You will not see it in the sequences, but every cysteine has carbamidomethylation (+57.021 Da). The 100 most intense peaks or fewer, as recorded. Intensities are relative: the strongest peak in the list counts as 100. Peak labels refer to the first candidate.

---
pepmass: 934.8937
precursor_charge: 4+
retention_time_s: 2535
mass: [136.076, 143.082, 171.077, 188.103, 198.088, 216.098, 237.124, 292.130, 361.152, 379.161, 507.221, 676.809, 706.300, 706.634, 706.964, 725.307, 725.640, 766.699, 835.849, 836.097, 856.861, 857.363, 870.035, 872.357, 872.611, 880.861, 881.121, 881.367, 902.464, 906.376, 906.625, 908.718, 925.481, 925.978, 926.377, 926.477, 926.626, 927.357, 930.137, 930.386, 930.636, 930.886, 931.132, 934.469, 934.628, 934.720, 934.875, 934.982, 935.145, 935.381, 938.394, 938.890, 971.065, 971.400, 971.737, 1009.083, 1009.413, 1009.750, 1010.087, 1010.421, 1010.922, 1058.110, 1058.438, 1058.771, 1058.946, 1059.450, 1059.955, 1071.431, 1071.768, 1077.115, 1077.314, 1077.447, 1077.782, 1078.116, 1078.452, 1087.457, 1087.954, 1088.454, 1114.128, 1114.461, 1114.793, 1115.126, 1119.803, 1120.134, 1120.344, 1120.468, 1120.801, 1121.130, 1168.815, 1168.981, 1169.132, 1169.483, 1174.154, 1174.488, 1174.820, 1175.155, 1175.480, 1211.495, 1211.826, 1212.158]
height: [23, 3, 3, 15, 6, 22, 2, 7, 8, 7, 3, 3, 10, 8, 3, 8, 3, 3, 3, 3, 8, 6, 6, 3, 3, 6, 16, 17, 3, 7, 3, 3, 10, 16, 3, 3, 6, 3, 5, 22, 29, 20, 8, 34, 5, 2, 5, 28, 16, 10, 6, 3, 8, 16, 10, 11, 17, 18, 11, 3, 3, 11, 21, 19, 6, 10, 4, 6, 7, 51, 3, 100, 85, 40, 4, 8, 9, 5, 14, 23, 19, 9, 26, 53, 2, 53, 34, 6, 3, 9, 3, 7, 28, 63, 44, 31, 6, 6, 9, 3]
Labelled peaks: y12²⁺ at 676.809; y16²⁺ at 856.861; y17²⁺ +Y at 938.394; y20³⁺ +PGS at 706.300; y21²⁺ +G at 1087.457; y21³⁺ at 725.307; y22²⁺ +Y at 1168.981; y24³⁺ +RD at 870.035; y27³⁺ +GMD at 971.065; y28³⁺ +N at 1009.083; y29³⁺ +F at 1058.110; y30³⁺ +G at 1077.115; y31³⁺ +Q at 1119.803; y32³⁺ +Y at 1174.154; y32⁴⁺ at 880.861; b2 +NT at 216.098; b3 +Y at 379.161; b4 +Q at 507.221; b2-H2O at 198.088; b3-H2O at 361.152; a2 at 188.103; precursor-H2O⁴⁺ at 930.137; precursor-NH3⁴⁺ at 930.386; YQ internal at 292.130; imm(Y) at 136.076; y20³⁺ iso1 at 706.634; y20³⁺ iso2 at 706.964; y21³⁺ iso1 at 725.640; y16²⁺ iso1 at 857.363; precursor-NH3⁴⁺ iso1 at 930.636; precursor-NH3⁴⁺ iso2 at 930.886; precursor-NH3⁴⁺ iso3 at 931.132; y17²⁺ iso1 at 938.890; y27³⁺ iso1 at 971.400; y27³⁺ iso2 at 971.737; y28³⁺ iso1 at 1009.413; y28³⁺ iso2 at 1009.750; y28³⁺ iso3 at 1010.087; y29³⁺ iso1 at 1058.438; y29³⁺ iso2 at 1058.771; y30³⁺ iso1 at 1077.447; y30³⁺ iso2 at 1077.782; y30³⁺ iso3 at 1078.116; y21²⁺ iso1 at 1087.954; y21²⁺ iso2 at 1088.454; y31³⁺ iso1 at 1120.134; y31³⁺ iso2 at 1120.468; y31³⁺ iso3 at 1120.801; y22²⁺ iso1 at 1169.483; y32³⁺ iso1 at 1174.488; y32³⁺ iso2 at 1174.820; y32³⁺ iso3 at 1175.155
Candidate peptides: {"NTYQGFNGMDRDYGPGSYGGMDRDYGHGSYGGQR isolated at M+1": "good, 85%", "anything else": "speculative, 15%"}
Modified residues: none
Calculated mass: 3734.5288 Da
Cleavages seen: 13 of 33
Protein match: DBIRD complex subunit ZNF326 (ZNF326, Q5BKZ1)
Location: 14-47
Taxon: Homo sapiens
Precursor neutral mass: 3735.546 Da (M+1 peak)
Order not fixed by the main ion series: N1-T2, G8-D10, R11-D12, P15-S17, G19-D22, R23-R34

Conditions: Sampled organism(s): Homo sapiens. Experimental condition: strain: U2OS; material: cells; method: Q Exactive HF; fraction: F4. Cleavage enzyme: trypsin. Fragmented by HCD.